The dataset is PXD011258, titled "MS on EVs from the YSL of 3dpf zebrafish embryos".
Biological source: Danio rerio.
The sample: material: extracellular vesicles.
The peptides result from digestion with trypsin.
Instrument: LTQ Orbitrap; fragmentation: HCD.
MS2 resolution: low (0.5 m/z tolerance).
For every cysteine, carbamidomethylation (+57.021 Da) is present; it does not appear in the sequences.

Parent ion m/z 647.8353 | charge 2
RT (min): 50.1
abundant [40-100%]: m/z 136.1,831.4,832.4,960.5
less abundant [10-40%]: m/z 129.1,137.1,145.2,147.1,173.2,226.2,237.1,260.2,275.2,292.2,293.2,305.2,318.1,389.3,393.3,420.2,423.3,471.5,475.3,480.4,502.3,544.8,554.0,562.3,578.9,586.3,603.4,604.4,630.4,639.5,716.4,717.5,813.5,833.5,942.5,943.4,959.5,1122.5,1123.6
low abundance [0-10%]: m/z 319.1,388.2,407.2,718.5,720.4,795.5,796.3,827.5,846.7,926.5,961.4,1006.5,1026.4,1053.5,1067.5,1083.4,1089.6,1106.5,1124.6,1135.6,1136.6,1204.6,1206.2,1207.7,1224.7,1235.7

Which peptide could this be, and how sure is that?
ATYQDIQNTIK
Conf.: 0.99

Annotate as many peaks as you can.
129.1	y1-H2O
136.1	immonium Y
145.2	a2
147.1	y1
173.2	b2
260.2	y2
318.1	b3-H2O
475.3	y4
480.4	y8++
586.3	y5-NH3
603.4	y5
716.4	y6
813.5	y7-H2O
831.4	y7
942.5	y8-NH3
959.5	y8
1122.5	y9

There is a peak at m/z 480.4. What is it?
The peak at m/z 480.4 is the ion y8++, which here means the last 8 residues (QDIQNTIK), charge 2+.

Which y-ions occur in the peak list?
y1, y2, y4, y5, y6, y7, y8 and y9.

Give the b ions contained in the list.
b2.